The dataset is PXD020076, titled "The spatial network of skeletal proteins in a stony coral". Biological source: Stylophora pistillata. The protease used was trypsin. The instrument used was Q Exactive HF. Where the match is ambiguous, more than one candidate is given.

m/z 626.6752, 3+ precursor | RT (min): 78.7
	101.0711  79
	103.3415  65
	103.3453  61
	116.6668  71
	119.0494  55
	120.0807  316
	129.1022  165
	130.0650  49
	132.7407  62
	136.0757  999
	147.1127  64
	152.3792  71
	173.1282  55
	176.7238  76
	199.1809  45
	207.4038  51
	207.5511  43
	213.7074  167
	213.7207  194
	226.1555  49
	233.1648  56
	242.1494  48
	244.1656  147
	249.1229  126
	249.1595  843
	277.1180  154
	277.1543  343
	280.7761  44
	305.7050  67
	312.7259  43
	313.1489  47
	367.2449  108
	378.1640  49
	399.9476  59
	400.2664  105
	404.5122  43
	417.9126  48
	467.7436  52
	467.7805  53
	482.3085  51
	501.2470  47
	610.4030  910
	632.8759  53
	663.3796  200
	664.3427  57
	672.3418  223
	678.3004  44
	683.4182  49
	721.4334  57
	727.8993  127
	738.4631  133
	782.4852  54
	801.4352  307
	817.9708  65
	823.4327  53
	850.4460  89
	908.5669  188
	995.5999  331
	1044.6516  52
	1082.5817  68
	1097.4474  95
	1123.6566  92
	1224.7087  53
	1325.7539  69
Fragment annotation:
mz,ion
147.1127,y1+ +K
244.1656,y2+ +P
400.2664,y3+ +R
610.4030,y5+ +PI
305.7050,y5++
738.4631,y6+ +Q
908.5669,y8+ +GL
995.5999,y9+ +S
1123.6566,y10+ +Q
1224.7087,y11+ +T
1325.7539,y12+ +T
663.3796,y12++
727.8993,y13++ +E
801.4352,y14++ +F
277.1543,b2+ +YL
129.1022,y1-H2O+
226.1555,y2-H2O+
721.4334,y6-NH3+
249.1595,a2+
242.1494,internal LQ
249.1229,internal FE-CO
277.1180,internal FE
367.2449,internal PIR
378.1640,internal FET
101.0711,immonium Q
120.0807,immonium F
136.0757,immonium Y
Best hit: YLFETTQSGLQPIRPK (very strong, 99%)
PTMs: none; Chemical formula: C86H136N22O25; Residues whose order the peaks leave open: Y1-L2, G9-L10, P12-I13